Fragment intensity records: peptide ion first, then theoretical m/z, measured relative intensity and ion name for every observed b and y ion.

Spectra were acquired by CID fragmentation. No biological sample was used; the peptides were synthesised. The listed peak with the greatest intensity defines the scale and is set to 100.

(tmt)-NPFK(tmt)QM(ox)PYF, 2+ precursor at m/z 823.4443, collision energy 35
<peaks>
329.150|5 (y2)
344.213|29 (b1)
426.202|11 (y3)
441.266|1 (b2)
473.300|10 (b4++)
529.781|6 (y6++)
537.329|24 (b5++)
573.238|5 (y4)
588.334|10 (b3)
603.315|2 (y7++)
610.847|54 (b6++)
651.841|14 (y8++)
659.373|21 (b7++)
701.296|4 (y5)
740.905|100 (b8++)
945.592|11 (b4)
1058.554|5 (y6)
1073.651|13 (b5)
1205.623|3 (y7)
1220.686|9 (b6)
1302.675|22 (y8)
1317.739|1 (b7)
</peaks>

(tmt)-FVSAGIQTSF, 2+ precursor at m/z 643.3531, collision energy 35
<peaks>
253.118|16 (y2)
354.166|26 (y3)
377.239|5 (b1)
476.307|37 (b2)
482.225|74 (y4)
563.339|16 (b3)
691.398|11 (b5)
723.367|16 (y7)
804.482|100 (b6)
810.399|32 (y8)
909.468|5 (y9)
932.540|63 (b7)
1033.588|37 (b8)
</peaks>

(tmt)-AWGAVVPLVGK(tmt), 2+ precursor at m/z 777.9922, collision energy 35
<peaks>
301.207|12 (b1)
376.276|18 (y1)
433.297|24 (y2)
487.287|11 (b2)
532.366|10 (y3)
544.308|10 (b3)
615.345|25 (b4)
627.892|4 (y10++)
645.450|3 (y4)
714.414|59 (b5)
742.502|100 (y5)
813.482|69 (b6)
841.571|27 (y6)
910.535|2 (b7)
940.639|12 (y7)
1011.676|5 (y8)
1023.619|7 (b8)
1068.698|17 (y9)
1122.687|7 (b9)
1179.709|6 (b10)
1254.777|12 (y10)
</peaks>

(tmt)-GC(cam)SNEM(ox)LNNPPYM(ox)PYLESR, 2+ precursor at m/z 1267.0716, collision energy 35
<peaks>
764.394|100 (y6)
777.340|67 (b5)
1151.502|67 (b8)
1171.545|33 (y9)
1382.641|33 (y11)
1622.714|33 (b12)
1769.749|33 (b13)
</peaks>

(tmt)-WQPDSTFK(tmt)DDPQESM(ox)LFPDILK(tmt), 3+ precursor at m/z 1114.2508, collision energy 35
<peaks>
376.276|5 (y1)
416.250|3 (b1)
489.360|3 (y2)
544.308|9 (b2)
602.444|16 (y3)
756.388|18 (b4)
782.414|27 (b9++)
783.426|3 (y11++)
814.524|23 (y5)
831.952|3 (y12++)
839.927|100 (b10++)
843.420|1 (b5)
888.454|3 (b11++)
944.468|4 (b6)
952.483|5 (b12++)
961.592|8 (y6)
1017.004|12 (b13++)
1060.521|35 (b14++)
1074.676|8 (y7)
1091.536|14 (b7)
1125.608|1 (y15++)
1134.038|4 (b15++)
1190.580|11 (b16++)
1221.711|3 (y8)
1249.666|1 (y17++)
1264.114|23 (b17++)
1293.182|19 (y18++)
1308.744|5 (y9)
1370.154|7 (b19++)
1399.222|15 (y20++)
1426.696|5 (b20++)
1483.238|4 (b21++)
1563.821|3 (b9)
1662.897|36 (y12)
1678.848|8 (b10)
1777.924|5 (y13)
</peaks>

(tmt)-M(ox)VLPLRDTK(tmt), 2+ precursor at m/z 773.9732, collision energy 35
<peaks>
376.276|21 (y1)
377.206|6 (b1)
476.274|10 (b2)
477.323|100 (y2)
478.302|14 (b6++)
479.798|1 (y6++)
535.815|3 (b7++)
536.340|9 (y7++)
585.874|9 (y8++)
589.358|12 (b3)
592.350|13 (y3)
686.411|4 (b4)
748.451|6 (y4)
799.495|1 (b5)
861.536|2 (y5)
955.596|5 (b6)
958.588|24 (y6)
1070.623|64 (b7)
1071.672|38 (y7)
1170.741|15 (y8)
1171.671|10 (b8)
</peaks>